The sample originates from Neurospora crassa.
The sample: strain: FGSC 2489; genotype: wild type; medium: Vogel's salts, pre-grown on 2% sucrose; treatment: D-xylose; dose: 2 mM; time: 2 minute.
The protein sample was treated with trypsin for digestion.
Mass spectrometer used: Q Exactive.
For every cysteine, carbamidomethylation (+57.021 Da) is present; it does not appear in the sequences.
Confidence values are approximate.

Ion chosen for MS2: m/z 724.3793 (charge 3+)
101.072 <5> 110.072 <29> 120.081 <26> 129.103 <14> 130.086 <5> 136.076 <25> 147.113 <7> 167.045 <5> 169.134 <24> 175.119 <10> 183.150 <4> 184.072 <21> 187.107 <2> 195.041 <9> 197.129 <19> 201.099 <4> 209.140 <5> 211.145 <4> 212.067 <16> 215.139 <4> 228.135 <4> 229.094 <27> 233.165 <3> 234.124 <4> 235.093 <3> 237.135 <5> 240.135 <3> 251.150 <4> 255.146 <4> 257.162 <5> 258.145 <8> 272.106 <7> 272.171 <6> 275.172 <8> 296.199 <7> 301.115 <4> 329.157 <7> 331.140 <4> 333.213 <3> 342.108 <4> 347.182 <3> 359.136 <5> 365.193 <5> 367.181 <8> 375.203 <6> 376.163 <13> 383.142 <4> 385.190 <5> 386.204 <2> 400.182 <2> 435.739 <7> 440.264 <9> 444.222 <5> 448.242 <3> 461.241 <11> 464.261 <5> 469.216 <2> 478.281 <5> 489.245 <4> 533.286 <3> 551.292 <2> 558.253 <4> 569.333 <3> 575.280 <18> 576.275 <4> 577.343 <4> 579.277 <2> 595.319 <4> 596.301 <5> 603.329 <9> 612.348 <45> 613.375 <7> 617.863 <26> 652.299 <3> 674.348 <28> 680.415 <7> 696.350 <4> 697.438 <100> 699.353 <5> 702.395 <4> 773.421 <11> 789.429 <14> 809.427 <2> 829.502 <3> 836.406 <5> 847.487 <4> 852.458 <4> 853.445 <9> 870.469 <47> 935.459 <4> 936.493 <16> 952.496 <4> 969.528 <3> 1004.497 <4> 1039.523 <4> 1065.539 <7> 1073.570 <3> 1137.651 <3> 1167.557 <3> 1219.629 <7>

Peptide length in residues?
19 residues in total.

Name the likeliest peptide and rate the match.
NNFINIHVSYVPVVNGEQK (firm)

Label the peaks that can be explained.
870.47 is y8+, 110.07 is Imm-H, 674.35 is y6+, 229.09 is b2+, 120.08 is Imm-F, 136.08 is Imm-Y, 575.28 is y5+, 212.07 is b2-NH3+, 129.10 is y1-H2O+, 376.16 is b3+, 773.42 is y7+, 461.24 is y4+, 853.45 is b7+, 275.17 is y2+, 258.15 is y2-NH3+, 147.11 is y1+, 435.74 is y8++, 296.20 is internal-VPV, 1219.63 is y11+, 375.20 is internal-NFI, 257.16 is y2-H2O+, 359.14 is b3-NH3+, 101.07 is Imm-Q, 699.35 is b6-NH3+, 596.30 is internal-PVVNGE, 130.09 is y1-NH3+, 365.19 is internal-NIH, 478.28 is internal-INIH, 464.26 is internal-NIHV, 836.41 is b7-NH3+, 201.10 is a2+, 301.12 is internal-NGE, 1004.50 is b18-NH3++, 558.25 is y5-NH3+, 1039.52 is b9+, 489.25 is b4+, 952.50 is b8+, 852.46 is y8-H2O+, 969.53 is y9+, 386.20 is y3-H2O+, 400.18 is internal-VNGE

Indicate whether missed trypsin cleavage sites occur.
There are none.

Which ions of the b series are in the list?
b2, b3, b4, b7, b8 and b9.